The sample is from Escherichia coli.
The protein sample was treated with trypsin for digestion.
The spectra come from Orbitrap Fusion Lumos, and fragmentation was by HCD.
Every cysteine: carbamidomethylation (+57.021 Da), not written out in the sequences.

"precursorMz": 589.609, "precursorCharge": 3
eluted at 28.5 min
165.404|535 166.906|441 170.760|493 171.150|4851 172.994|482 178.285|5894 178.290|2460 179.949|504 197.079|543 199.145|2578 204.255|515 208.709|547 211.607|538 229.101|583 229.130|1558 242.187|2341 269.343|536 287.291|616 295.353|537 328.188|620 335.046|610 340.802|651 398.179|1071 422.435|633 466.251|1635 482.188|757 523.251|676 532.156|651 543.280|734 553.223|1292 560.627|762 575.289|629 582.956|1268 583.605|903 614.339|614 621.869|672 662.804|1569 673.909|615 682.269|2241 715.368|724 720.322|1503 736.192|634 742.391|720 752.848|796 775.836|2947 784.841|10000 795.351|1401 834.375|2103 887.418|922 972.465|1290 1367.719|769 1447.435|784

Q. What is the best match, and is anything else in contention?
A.
1. VVEDGKQSELEAM[Oxidation]CR	99%

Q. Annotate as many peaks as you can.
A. a(2) = 171.150 | b(2) = 199.145 | b(3) = 328.188 | y(6)++ = 398.179 | y(3) = 482.188 | b(10)++ = 543.280 | y(4) = 553.223 | prec-H2O+++ = 583.605 | y(11)++ = 662.804 | y(5) = 682.269 | y(12)++ = 720.322 | y(13)-H2O++ = 775.836 | y(13)++ = 784.841 | y(6) = 795.351 | y(14)++ = 834.375 | b(9) = 972.465